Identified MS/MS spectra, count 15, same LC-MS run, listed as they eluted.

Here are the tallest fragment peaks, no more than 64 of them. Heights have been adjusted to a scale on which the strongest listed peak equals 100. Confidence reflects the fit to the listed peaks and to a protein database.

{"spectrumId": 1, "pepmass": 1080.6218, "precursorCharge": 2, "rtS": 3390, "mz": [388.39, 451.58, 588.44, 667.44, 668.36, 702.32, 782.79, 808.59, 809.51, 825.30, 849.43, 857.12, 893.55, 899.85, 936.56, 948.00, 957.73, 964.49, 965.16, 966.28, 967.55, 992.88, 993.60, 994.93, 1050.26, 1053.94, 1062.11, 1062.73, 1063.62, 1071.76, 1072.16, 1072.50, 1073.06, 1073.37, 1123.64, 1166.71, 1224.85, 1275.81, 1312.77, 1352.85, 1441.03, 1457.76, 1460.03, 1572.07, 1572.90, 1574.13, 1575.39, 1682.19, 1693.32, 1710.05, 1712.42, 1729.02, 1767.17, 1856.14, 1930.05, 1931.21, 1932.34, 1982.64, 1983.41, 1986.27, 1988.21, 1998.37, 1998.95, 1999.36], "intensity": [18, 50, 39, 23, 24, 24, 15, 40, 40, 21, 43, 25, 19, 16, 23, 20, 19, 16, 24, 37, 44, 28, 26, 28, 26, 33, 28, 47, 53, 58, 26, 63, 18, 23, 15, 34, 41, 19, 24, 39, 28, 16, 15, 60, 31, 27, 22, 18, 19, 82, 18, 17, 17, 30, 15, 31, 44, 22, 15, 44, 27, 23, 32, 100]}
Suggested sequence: [TMTpro]-AK[TMTpro]WETSFNHK[TMTpro], 0.99
Chemical formula: C81[13C]21H157N19[15N]6O25
Error: -0.9 ppm
Measured neutral mass: 2159.229 Da
Labelled peaks: [(1710.05, "b9"), (1071.76, "p-H2O 2+"), (451.58, "y1"), (849.43, "y4"), (1224.85, "b5"), (808.59, "b2"), (1352.85, "y8"), (588.44, "y2"), (1166.71, "y7"), (1441.03, "b7-H2O"), (994.93, "b3"), (702.32, "y3"), (936.56, "y5"), (1767.17, "y9-H2O"), (1123.64, "b4")]

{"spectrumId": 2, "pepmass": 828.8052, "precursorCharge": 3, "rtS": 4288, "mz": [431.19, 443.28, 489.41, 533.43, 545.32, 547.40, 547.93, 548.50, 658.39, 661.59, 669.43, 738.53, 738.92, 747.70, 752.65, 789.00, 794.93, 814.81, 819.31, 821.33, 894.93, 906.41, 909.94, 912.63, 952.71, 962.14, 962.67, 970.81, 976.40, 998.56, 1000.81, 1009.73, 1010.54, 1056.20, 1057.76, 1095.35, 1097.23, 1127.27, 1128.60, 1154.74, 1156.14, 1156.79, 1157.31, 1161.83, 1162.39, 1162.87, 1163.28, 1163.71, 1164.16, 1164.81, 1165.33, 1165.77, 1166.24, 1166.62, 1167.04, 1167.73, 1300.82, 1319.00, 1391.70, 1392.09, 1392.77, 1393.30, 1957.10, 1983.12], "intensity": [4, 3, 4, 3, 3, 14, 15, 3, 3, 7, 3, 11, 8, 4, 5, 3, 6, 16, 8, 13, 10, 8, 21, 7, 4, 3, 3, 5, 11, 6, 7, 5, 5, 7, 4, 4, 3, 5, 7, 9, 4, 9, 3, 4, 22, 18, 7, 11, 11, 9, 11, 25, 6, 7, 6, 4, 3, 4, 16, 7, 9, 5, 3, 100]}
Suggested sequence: [TMTpro]-ALATK[TMTpro]PGLDTYSLGGGGAAR, 0.90
Chemical formula: C97[13C]14H184N26[15N]4O33
Error: -2.2 ppm
Organism: Macaca mulatta
Measured neutral mass: 2483.394 Da
Labelled peaks: [(1162.87, "a6"), (1391.70, "y15"), (547.40, "b5 2+"), (738.53, "b9 2+"), (661.59, "b4"), (912.63, "y16 2+"), (1056.20, "b16 2+"), (998.56, "y18 2+"), (970.81, "b13 2+"), (489.41, "b2"), (431.19, "y5"), (658.39, "y8"), (789.00, "b10 2+"), (545.32, "y7")]

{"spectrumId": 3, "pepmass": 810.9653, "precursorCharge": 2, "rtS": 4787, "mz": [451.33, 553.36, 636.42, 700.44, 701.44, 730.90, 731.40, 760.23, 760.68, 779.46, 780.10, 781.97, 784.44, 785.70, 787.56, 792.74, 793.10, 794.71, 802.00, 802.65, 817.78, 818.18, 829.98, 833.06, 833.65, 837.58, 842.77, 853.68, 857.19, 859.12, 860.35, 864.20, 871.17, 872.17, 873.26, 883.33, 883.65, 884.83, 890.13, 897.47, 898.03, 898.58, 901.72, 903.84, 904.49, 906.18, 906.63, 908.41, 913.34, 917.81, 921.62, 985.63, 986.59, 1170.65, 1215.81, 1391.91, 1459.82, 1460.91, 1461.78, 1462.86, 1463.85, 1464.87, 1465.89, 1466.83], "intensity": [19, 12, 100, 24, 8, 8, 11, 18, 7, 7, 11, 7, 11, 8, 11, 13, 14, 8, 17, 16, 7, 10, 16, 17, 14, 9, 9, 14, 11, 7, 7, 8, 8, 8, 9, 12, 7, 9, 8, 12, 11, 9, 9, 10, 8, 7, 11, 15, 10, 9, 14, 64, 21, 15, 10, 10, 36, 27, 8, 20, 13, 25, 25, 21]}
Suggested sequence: [TMTpro]-TFFLGDGQK[TMTpro], 0.90
Chemical formula: C63[13C]14H119N13[15N]4O20
Error: -0.5 ppm
Measured neutral mass: 1619.916 Da
Labelled peaks: [(636.42, "y3"), (985.63, "b6"), (700.44, "b3"), (986.59, "b6 13C"), (451.33, "y1"), (802.00, "p-H2O 2+"), (1170.65, "b8"), (921.62, "y6"), (553.36, "b2"), (1215.81, "y8"), (701.44, "b3 13C"), (904.49, "y6-NH3")]

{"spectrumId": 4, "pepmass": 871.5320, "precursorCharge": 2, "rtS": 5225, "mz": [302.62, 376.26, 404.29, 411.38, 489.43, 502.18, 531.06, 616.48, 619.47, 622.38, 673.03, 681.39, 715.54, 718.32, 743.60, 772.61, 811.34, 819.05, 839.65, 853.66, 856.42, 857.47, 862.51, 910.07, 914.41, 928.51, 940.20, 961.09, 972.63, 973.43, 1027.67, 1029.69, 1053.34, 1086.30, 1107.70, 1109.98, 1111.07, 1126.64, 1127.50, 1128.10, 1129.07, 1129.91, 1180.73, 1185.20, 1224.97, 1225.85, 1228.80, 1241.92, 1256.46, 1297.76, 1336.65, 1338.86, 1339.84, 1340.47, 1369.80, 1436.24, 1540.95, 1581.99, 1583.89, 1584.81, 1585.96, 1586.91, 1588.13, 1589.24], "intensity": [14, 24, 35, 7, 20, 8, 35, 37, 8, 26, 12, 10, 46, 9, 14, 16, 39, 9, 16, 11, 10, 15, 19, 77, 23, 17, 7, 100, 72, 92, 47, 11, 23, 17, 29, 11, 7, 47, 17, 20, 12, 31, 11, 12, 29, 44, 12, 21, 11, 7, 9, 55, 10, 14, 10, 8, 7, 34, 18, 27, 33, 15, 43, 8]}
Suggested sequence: [TMTpro]-VLVVGGGIAGLGAAQR, 0.99
Chemical formula: C71[13C]7H137N21[15N]2O21
Error: -2.3 ppm
Organism: Macaca mulatta
Measured neutral mass: 1741.049 Da
Labelled peaks: [(1338.86, "y15"), (1027.67, "y12"), (1126.64, "y13"), (715.54, "b4"), (1225.85, "y14"), (616.48, "b3"), (404.29, "b1"), (376.26, "a1"), (489.43, "a2"), (862.51, "p-H2O 2+"), (1127.50, "y13 13C"), (772.61, "b5"), (743.60, "y8"), (856.42, "y9"), (1339.84, "y15 13C"), (502.18, "y5"), (1297.76, "b12")]

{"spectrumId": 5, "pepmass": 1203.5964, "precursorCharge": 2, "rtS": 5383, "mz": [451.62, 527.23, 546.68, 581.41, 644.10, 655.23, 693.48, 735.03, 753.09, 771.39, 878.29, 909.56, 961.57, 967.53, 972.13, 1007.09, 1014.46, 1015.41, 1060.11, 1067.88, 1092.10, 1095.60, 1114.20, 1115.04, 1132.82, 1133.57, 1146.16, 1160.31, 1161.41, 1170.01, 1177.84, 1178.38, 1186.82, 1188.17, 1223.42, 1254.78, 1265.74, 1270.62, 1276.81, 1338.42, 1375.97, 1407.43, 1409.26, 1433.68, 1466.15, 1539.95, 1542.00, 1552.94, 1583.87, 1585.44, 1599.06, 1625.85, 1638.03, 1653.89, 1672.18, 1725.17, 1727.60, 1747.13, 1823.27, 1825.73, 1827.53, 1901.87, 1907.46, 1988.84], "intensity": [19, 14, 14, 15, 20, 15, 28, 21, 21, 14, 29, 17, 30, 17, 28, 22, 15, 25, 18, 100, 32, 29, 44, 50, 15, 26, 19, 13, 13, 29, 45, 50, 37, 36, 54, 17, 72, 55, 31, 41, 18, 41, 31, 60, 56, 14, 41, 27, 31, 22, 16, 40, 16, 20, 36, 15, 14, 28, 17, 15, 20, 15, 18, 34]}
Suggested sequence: [TMTpro]-IYTSPTWSASVTDSSWSAR, 0.90
Chemical formula: C101[13C]7H161N25[15N]2O35
Error: -1.7 ppm
Measured neutral mass: 2405.178 Da
Labelled peaks: [(1988.84, "y18"), (1095.60, "y10"), (693.48, "y6"), (909.56, "y8"), (967.53, "b6"), (1599.06, "b12"), (1825.73, "y17"), (581.41, "b2")]

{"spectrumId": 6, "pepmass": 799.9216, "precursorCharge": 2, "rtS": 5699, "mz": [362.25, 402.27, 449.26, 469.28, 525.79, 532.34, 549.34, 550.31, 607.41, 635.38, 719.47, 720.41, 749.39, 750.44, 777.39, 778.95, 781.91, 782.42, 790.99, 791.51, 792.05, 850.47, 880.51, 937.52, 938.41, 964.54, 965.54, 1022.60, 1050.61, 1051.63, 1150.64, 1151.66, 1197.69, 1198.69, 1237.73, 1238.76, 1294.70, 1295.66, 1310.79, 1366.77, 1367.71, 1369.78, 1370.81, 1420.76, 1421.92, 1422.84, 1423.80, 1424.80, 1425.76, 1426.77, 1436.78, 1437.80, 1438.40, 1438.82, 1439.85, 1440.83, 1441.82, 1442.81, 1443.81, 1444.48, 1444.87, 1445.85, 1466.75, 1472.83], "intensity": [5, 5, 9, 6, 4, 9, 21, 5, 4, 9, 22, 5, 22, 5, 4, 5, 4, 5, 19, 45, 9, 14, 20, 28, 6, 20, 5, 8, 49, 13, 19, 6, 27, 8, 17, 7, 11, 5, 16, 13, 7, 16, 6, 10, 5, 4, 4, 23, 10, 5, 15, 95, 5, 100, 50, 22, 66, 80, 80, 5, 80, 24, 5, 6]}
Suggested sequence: [TMTpro]-GSWNMGIFLNR, 0.99
Chemical formula: C66[13C]7H112N18[15N]2O18S
Error: -4.6 ppm
Organism: Macaca mulatta
Measured neutral mass: 1597.829 Da
Labelled peaks: [(1050.61, "b7"), (937.52, "b6"), (1197.69, "b8"), (1424.80, "b10"), (719.47, "y6"), (749.39, "b4"), (549.34, "y4"), (880.51, "b5"), (964.54, "y8"), (1150.64, "y9"), (790.99, "p-H2O 2+"), (1237.73, "y10"), (1310.79, "b9"), (850.47, "y7"), (1051.63, "b7 13C"), (1425.76, "b10 13C"), (635.38, "b3"), (449.26, "b2"), (532.34, "y4-NH3"), (1198.69, "b8 13C"), (1022.60, "a7"), (1238.76, "y10 13C"), (1151.66, "y9 13C"), (938.41, "b6 13C"), (550.31, "y4 13C"), (720.41, "y6 13C"), (362.25, "b1"), (402.27, "y3"), (750.44, "b4 13C"), (965.54, "y8 13C"), (607.41, "a3")]

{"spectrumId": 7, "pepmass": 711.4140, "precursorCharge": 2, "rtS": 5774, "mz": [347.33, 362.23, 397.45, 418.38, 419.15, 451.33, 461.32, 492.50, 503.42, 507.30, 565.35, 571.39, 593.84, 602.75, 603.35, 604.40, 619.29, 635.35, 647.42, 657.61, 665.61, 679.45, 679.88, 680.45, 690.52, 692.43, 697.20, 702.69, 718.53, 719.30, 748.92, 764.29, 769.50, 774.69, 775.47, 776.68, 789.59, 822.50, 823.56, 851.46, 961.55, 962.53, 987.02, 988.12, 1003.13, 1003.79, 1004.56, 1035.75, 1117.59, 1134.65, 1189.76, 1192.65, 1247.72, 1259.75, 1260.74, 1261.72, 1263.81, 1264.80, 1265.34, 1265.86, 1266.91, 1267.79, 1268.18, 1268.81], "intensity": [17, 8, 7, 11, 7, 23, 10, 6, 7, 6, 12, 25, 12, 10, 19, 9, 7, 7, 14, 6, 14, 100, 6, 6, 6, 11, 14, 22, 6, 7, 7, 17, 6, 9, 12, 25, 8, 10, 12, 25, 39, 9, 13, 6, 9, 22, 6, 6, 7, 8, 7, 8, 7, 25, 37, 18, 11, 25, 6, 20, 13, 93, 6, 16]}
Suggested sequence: [TMTpro]-GVWGFPSVLR, 0.90
Chemical formula: C62[13C]7H105N15[15N]2O15
Error: -1.2 ppm
Measured neutral mass: 1420.813 Da
Labelled peaks: [(961.55, "y8"), (851.46, "b5"), (571.39, "y5"), (702.69, "p-H2O 2+"), (647.42, "b3"), (775.47, "y7"), (461.32, "b2"), (962.53, "y8 13C"), (1134.65, "b8"), (362.23, "b1"), (1247.72, "b9"), (619.29, "a3"), (1117.59, "b8-NH3"), (718.53, "y6")]

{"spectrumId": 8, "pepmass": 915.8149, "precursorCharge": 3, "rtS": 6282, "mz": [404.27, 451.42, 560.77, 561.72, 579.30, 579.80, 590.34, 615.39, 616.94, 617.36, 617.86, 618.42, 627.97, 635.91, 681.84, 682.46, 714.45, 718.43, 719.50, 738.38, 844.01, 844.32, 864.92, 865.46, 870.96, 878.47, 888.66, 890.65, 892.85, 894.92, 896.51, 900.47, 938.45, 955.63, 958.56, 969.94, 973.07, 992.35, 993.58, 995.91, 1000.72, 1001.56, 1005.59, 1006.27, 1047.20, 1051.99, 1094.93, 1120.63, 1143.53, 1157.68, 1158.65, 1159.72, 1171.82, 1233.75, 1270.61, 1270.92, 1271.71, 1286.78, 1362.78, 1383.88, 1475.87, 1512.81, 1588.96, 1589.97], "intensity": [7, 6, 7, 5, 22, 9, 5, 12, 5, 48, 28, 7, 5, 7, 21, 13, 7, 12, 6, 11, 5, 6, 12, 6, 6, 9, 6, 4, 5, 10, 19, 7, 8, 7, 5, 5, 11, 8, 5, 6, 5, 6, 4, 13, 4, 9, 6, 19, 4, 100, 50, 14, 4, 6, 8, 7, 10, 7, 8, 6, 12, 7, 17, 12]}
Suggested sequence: [TMTpro]-VWQC[Carbamidomethyl]GGQLEIIPC[Carbamidomethyl]SVVGHVFR, 0.99
Chemical formula: C117[13C]7H194N32[15N]2O32S2
Error: +0.5 ppm
Measured neutral mass: 2744.423 Da
Labelled peaks: [(1157.68, "y10"), (1158.65, "y10 13C"), (617.36, "b8 2+ or y17-H2O 3+"), (579.30, "y10 2+"), (1120.63, "b7"), (1588.96, "b11"), (615.39, "y5"), (718.43, "b3"), (1475.87, "b10"), (1589.97, "b11 13C"), (738.38, "b10 2+"), (878.47, "b4"), (1362.78, "b9"), (1270.61, "y11"), (714.45, "y6"), (635.91, "y11 2+"), (1512.81, "y13"), (900.47, "y8"), (1383.88, "y12"), (719.50, "b3 13C"), (1233.75, "b8"), (590.34, "b2"), (1171.82, "y20 2+"), (1005.59, "y18-H2O 2+")]

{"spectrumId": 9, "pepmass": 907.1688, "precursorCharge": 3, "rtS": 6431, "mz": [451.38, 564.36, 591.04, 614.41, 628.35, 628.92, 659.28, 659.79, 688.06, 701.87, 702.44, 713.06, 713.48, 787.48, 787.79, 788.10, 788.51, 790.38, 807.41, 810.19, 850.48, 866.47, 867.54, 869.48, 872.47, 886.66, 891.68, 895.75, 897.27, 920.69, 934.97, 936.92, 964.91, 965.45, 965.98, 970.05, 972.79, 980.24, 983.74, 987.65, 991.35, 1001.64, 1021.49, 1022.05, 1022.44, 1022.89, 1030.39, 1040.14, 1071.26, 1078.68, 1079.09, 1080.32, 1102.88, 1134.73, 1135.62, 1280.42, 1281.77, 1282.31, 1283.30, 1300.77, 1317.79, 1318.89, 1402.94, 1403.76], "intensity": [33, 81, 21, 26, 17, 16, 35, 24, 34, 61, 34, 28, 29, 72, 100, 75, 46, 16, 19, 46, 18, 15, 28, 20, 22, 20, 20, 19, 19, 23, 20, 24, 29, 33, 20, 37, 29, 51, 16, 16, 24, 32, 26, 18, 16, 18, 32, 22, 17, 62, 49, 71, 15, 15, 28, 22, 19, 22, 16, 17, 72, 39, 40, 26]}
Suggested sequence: [TMTpro]-TEHLGLNWFPNSVENILK[TMTpro], 0.99
Chemical formula: C113[13C]14H197N27[15N]4O34
Error: -5.3 ppm
Measured neutral mass: 2718.485 Da
Labelled peaks: [(564.36, "y2"), (1317.79, "y9"), (1078.68, "b16 2+"), (701.87, "b9 2+"), (1402.94, "b9"), (1318.89, "y9 13C"), (659.28, "y9 2+"), (451.38, "y1"), (965.45, "b14 2+"), (1403.76, "b9 13C"), (920.69, "y5"), (891.68, "b13-H2O 2+"), (807.41, "b11 2+"), (1022.05, "b15 2+"), (628.35, "b8 2+")]

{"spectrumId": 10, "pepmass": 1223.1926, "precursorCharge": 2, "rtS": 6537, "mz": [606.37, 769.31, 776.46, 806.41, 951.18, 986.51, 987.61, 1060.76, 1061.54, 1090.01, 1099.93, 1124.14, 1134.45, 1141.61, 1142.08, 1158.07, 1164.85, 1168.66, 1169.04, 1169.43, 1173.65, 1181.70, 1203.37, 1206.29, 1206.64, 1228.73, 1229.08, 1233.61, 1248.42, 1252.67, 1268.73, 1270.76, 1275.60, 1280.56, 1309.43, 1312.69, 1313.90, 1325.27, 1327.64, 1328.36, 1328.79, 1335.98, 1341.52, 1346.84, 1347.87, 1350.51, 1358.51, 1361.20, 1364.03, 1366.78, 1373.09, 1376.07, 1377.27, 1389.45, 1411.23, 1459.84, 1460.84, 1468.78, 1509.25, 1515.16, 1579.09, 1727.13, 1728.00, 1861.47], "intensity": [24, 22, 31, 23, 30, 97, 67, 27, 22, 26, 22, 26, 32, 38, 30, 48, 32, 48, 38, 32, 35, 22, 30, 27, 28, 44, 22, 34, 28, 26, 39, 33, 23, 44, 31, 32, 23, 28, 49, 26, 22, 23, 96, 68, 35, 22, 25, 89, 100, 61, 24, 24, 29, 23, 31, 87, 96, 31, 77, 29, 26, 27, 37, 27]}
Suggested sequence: [TMTpro]-TLSLSGNQLGALPLQLC[Carbamidomethyl]SLR, 0.90
Chemical formula: C100[13C]7H186N28[15N]2O32S
Error: -1.6 ppm
Organism: Macaca mulatta
Measured neutral mass: 2444.371 Da
Labelled peaks: [(986.51, "y8"), (1460.84, "b12 13C"), (1459.84, "b12"), (1346.84, "b11"), (987.61, "y8 13C"), (1347.87, "b11 13C"), (776.46, "y6"), (1468.78, "y13"), (1727.13, "y16"), (606.37, "b3"), (806.41, "b5"), (1275.60, "b10")]

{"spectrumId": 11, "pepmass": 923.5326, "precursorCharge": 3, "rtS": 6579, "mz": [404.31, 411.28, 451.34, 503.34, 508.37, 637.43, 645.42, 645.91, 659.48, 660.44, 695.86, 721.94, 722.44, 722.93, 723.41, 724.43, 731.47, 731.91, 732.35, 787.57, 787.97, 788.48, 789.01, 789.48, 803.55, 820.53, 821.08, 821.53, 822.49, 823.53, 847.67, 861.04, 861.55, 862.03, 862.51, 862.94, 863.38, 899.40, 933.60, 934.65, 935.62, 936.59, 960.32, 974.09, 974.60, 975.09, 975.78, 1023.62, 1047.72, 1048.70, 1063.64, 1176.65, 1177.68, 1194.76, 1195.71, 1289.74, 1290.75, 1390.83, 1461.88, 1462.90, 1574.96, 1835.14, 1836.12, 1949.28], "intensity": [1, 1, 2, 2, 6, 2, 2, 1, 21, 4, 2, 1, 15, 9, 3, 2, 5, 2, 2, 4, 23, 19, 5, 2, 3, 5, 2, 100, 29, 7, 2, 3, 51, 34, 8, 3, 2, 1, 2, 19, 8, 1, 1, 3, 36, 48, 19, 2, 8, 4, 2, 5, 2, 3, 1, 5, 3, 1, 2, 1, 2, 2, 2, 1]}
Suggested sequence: [TMTpro]-VVGVPYQGNATALFILPSEGK[TMTpro], 0.98
Chemical formula: C116[13C]14H208N26[15N]4O35
Error: -0.4 ppm
Measured neutral mass: 2767.576 Da
Labelled peaks: [(821.53, "y5"), (861.55, "y14 2+ or b14 2+"), (974.60, "b16 2+"), (822.49, "y5 13C"), (787.97, "b13 2+"), (659.48, "b4"), (934.65, "y6"), (722.44, "b12-H2O 2+"), (935.62, "y6 13C"), (508.37, "y2"), (1289.74, "b10"), (1176.65, "y8-H2O"), (660.44, "b4 13C"), (1290.75, "b10 13C"), (1194.76, "y8"), (803.55, "y5-H2O"), (1177.68, "y8-H2O 13C"), (645.42, "b10 2+"), (1461.88, "b12"), (695.86, "b11 2+"), (451.34, "y1"), (1835.14, "b15"), (1574.96, "b13"), (1836.12, "b15 13C"), (637.43, "y3"), (1462.90, "b12 13C"), (1195.71, "y8 13C"), (404.31, "b1"), (1390.83, "b11")]

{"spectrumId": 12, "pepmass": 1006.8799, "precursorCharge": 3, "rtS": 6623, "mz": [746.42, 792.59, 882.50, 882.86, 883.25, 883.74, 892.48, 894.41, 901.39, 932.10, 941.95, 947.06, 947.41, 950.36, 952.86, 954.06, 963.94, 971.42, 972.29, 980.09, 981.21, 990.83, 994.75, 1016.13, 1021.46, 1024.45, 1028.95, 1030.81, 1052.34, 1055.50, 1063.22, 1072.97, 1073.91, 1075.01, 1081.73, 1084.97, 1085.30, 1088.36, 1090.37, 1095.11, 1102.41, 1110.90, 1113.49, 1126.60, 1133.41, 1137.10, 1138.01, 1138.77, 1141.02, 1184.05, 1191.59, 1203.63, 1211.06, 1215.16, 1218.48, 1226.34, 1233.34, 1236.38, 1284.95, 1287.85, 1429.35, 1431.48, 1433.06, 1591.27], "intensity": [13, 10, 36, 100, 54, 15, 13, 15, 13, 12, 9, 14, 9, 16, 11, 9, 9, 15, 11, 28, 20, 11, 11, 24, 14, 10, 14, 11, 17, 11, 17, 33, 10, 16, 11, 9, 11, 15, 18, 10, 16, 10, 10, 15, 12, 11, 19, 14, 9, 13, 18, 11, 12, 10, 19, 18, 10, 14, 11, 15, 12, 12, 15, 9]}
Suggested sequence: [TMTpro]-AVATVGPISVAIDAGHESFMFYK[TMTpro], 0.90
Chemical formula: C127[13C]14H218N28[15N]4O38S
Error: -0.1 ppm
Measured neutral mass: 3017.618 Da
Labelled peaks: [(882.86, "b16 2+"), (1126.60, "y6"), (947.06, "b17 2+"), (746.42, "b5"), (892.48, "y4"), (990.83, "b18 2+"), (1137.10, "y18 2+"), (1284.95, "b22 2+")]

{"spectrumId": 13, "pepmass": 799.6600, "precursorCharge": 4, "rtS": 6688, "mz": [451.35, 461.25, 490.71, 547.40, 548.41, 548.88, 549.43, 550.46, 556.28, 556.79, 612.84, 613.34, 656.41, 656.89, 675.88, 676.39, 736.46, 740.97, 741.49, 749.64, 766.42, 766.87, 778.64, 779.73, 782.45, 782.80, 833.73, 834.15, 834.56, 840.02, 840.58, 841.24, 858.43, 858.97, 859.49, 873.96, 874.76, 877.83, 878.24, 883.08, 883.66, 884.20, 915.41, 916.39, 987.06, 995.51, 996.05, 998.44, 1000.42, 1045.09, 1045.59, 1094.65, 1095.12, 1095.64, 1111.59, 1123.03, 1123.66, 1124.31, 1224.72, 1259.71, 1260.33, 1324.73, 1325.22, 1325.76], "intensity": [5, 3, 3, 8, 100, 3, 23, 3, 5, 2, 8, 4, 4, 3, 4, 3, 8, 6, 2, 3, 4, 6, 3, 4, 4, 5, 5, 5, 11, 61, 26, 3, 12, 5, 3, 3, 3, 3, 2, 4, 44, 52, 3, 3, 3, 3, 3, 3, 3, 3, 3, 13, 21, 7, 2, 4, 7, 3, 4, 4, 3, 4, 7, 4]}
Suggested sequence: [TMTpro]-SQMESMLISGYALNC[Carbamidomethyl]VVGSQGMPK[TMTpro], 0.90
Chemical formula: C124[13C]14H229N31[15N]4O42S4
Error: +0.5 ppm
Organism: Macaca mulatta
Measured neutral mass: 3194.611 Da
Labelled peaks: [(548.41, "y2"), (1094.65, "b17 2+"), (858.43, "b13 2+"), (612.84, "b8 2+"), (736.46, "y4"), (451.35, "y1"), (1224.72, "b8"), (998.44, "b6"), (1111.59, "b7")]

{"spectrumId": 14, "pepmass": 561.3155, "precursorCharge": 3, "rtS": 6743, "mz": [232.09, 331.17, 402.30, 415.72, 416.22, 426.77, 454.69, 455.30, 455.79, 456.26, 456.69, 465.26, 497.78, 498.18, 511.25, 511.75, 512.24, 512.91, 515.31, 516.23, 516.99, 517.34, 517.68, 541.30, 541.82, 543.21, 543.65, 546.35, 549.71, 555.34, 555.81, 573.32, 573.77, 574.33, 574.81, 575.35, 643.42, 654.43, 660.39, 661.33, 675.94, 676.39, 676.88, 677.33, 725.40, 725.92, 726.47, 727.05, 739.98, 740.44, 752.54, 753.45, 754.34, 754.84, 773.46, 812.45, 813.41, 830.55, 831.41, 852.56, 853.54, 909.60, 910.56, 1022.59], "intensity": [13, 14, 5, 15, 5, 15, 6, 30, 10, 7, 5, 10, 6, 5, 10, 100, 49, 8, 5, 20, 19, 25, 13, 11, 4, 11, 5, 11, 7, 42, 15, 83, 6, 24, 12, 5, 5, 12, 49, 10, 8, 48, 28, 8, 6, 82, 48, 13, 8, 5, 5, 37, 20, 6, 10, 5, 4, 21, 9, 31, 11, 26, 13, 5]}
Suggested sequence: [TMTpro]-WYVVGLSGNAVGR, 0.99
Chemical formula: C71[13C]7H121N19[15N]2O20
Error: -1.5 ppm
Measured neutral mass: 1680.925 Da
Labelled peaks: [(511.75, "b6 2+"), (573.32, "y6"), (725.92, "b11 2+"), (660.39, "y7"), (676.39, "b10 2+"), (753.45, "b3"), (852.56, "b4"), (455.30, "b5 2+"), (909.60, "b5"), (830.55, "y9"), (516.23, "y5"), (754.34, "b3 13C"), (415.72, "y9 2+"), (331.17, "y3"), (232.09, "y2"), (910.56, "b5 13C"), (654.43, "b2"), (574.81, "b8-H2O 2+"), (546.35, "b7-H2O 2+"), (853.54, "b4 13C"), (465.26, "y10 2+"), (661.33, "y7 13C"), (773.46, "y8"), (831.41, "y9 13C"), (725.40, "a3"), (643.42, "y7-NH3"), (812.45, "y9-H2O"), (402.30, "y4"), (1022.59, "b6")]

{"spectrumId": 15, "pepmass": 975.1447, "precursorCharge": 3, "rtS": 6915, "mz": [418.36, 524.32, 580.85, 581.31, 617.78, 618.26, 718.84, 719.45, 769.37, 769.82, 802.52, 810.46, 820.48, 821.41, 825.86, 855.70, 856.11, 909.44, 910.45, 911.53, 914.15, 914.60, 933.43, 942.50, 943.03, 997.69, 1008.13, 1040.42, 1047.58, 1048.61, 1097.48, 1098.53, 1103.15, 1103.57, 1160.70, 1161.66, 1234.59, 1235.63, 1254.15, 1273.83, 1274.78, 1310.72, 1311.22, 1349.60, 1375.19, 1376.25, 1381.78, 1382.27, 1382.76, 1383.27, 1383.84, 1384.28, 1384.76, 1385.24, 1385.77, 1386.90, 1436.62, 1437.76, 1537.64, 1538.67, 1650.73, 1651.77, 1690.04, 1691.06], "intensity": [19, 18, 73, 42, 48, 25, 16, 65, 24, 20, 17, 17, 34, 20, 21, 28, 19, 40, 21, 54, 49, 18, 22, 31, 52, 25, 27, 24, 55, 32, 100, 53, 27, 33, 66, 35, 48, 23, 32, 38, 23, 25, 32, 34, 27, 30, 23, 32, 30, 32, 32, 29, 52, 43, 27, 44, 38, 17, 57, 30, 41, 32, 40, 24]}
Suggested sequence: [TMTpro]-LWDTLNLIITSDHGMTQC[Carbamidomethyl]SEER, 0.99
Chemical formula: C118[13C]7H200N32[15N]2O42S2
Error: -1.8 ppm
Organism: Macaca mulatta
Measured neutral mass: 2922.412 Da
Labelled peaks: [(1097.48, "y9"), (1160.70, "b7 or y20 2+"), (719.45, "b3"), (1537.64, "y13"), (1047.58, "b6"), (1098.53, "y9 13C"), (914.15, "b13 2+"), (617.78, "y10 2+"), (1234.59, "y10"), (1386.90, "b9"), (1650.73, "y14"), (909.44, "y7"), (1690.04, "b12"), (1273.83, "b8"), (1436.62, "y12"), (1349.60, "y11"), (820.48, "b4"), (1048.61, "b6 13C"), (1651.77, "y14 13C"), (942.50, "b14 2+"), (1538.67, "y13 13C"), (1103.15, "y19 2+"), (1008.13, "b15 2+"), (1375.19, "b21 2+"), (1310.72, "b20 2+"), (1040.42, "y8"), (769.37, "y13 2+"), (1691.06, "b12 13C"), (1274.78, "b8 13C"), (1235.63, "y10 13C"), (910.45, "y7 13C"), (825.86, "y14 2+"), (821.41, "b4 13C"), (418.36, "b1"), (524.32, "b6 2+"), (1437.76, "y12 13C"), (802.52, "b4-H2O"), (718.84, "y12 2+")]

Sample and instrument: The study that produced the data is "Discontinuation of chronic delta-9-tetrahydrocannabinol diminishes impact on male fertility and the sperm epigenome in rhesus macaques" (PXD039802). The biological source of the sample is Macaca mulatta. Recorded for this sample: run type: fraction series; material: seminal fluid; mixed conditions: pre-THC, moderate THC, heavy THC and post-discontinuation samples plus pooled reference. Digestion was done with trypsin. The instrument was Orbitrap Fusion. Fragment m/z values are accurate only to about 0.5.